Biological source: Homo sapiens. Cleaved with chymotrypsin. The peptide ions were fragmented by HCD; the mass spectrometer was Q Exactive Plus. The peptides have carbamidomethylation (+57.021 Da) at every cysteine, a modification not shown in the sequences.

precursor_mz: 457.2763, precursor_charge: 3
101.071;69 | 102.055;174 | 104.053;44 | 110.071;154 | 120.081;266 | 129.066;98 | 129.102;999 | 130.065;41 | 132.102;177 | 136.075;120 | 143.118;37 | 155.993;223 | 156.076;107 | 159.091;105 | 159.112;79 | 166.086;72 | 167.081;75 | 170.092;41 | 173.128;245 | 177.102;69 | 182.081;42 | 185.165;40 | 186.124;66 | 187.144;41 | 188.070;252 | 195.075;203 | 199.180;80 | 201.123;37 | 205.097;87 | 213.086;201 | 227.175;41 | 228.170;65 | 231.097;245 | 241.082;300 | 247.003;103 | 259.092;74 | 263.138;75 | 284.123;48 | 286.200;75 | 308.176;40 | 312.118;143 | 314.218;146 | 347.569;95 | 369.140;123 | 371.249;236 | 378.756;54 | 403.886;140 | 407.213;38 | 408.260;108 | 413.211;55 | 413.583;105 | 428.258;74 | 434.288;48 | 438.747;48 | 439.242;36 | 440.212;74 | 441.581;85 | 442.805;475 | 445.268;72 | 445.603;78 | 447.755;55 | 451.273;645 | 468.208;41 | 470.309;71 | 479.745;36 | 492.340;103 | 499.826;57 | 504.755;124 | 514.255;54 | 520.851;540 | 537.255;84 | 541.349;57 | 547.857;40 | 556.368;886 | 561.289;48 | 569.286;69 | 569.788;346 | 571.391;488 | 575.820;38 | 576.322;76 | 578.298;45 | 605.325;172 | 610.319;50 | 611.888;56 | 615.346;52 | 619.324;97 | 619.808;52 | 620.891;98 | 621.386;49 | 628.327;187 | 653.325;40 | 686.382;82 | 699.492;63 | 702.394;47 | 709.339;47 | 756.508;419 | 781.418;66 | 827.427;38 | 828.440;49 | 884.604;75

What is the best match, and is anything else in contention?
1) EEAGVKGKLGRLL - 0.99

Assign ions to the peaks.
  556.37 y11 2+
  451.27 p-H2O 3+
  520.85 y10 2+
  571.39 y5
  442.81 y8 2+
  756.51 y7
  241.08 b2-H2O
  231.10 a2
  371.25 y11 3+
  132.10 y1
  102.06 a1
  314.22 int KGK
  312.12 b3-H2O
  369.14 b4-H2O
  492.34 y9 2+
  129.07 int AG
  620.89 y12 2+
  347.57 y10 3+
  884.60 y8
  286.20 y5 2+
  259.09 b2
  101.07 int AG-CO
  186.12 int KG
  781.42 b8-H2O
  228.17 int VK
  699.49 y6
  611.89 y12-H2O 2+
  447.76 b9-H2O 2+
  378.76 y7 2+
  434.29 y8-NH3 2+
  227.18 y2-H2O
  468.21 b5-H2O
  653.33 b7-H2O
  547.86 y11-NH3 2+